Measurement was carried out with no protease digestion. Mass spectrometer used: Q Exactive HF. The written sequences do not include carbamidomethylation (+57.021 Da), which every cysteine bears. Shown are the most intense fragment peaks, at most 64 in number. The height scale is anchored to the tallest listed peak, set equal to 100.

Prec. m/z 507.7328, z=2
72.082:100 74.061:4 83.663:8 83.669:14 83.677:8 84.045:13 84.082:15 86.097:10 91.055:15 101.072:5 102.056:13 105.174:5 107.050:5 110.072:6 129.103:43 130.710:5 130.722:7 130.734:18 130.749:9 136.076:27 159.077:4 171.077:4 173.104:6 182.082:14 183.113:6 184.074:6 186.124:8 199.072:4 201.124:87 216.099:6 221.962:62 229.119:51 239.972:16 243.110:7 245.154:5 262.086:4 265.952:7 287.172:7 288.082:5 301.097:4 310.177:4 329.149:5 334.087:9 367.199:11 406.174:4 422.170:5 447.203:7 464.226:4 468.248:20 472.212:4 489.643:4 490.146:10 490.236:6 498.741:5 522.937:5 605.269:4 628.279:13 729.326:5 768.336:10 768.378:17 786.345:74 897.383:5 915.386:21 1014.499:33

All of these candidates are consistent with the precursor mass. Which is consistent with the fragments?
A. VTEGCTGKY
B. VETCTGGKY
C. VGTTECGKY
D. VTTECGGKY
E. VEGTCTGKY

E
Tally of matched b and y ions: 7 for A, 6 for B, 4 for C, 5 for D and 9 for E.

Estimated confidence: high, 99%
Interpreted peaks: 182.082 -> y1; 310.177 -> y2; 367.199 -> y3; 468.248 -> y4; 628.279 -> y5; 729.326 -> y6; 786.345 -> y7; 915.386 -> y8; 229.119 -> b2; 768.336 -> y7-H2O; 897.383 -> y8-H2O; 201.124 -> a2; 159.077 -> int(GT); 186.124 -> int(GK); 262.086 -> int(TC); 287.172 -> int(TGK); 447.203 -> int(CTGK); 72.082 -> Imm-V; 74.061 -> Imm-T; 84.045 -> Imm-E-H2O; 84.082 -> Imm-K-NH3; 102.056 -> Imm-E; 136.076 -> Imm-Y